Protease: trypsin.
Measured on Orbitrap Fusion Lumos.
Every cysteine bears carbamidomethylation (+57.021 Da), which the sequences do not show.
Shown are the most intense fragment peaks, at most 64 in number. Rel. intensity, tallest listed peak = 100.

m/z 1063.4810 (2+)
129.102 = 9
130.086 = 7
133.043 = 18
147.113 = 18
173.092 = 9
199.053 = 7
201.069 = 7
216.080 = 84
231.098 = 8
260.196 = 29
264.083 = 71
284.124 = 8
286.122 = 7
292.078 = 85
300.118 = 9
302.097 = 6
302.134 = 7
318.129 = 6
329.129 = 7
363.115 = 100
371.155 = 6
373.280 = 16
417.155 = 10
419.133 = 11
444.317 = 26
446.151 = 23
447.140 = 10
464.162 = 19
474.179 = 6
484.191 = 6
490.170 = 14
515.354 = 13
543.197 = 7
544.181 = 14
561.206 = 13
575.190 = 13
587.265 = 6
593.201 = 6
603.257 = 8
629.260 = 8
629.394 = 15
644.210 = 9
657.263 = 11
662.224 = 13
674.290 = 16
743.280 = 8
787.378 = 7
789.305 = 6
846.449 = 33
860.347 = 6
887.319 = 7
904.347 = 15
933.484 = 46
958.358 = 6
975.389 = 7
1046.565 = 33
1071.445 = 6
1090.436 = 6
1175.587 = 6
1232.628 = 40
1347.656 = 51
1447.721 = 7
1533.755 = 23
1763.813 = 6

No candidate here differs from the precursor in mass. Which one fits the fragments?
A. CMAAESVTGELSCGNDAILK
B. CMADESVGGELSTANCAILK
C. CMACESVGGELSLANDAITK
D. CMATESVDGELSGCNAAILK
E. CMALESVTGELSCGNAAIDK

D

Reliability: confident
Annotated peaks: 147.113 -> y(1); 260.196 -> y(2); 373.280 -> y(3); 444.317 -> y(4); 515.354 -> y(5); 629.394 -> y(6); 846.449 -> y(8); 933.484 -> y(9); 1046.565 -> y(10); 1232.628 -> y(12); 1347.656 -> y(13); 1533.755 -> y(15); 292.078 -> b(2); 363.115 -> b(3); 464.162 -> b(4); 593.201 -> b(5); 129.102 -> y(1)-18; 130.086 -> y(1)-17; 446.151 -> b(4)-18; 575.190 -> b(5)-18; 662.224 -> b(6)-18; 133.043 -> a(1); 264.083 -> a(2); 173.092 -> int(AT); 231.098 -> int(TE); 284.124 -> int(ATE-18); 300.118 -> int(TES-18); 302.097 -> int(DGE); 302.134 -> int(ATE); 318.129 -> int(TES); 417.155 -> int(CNAA); 419.133 -> int(SGCN)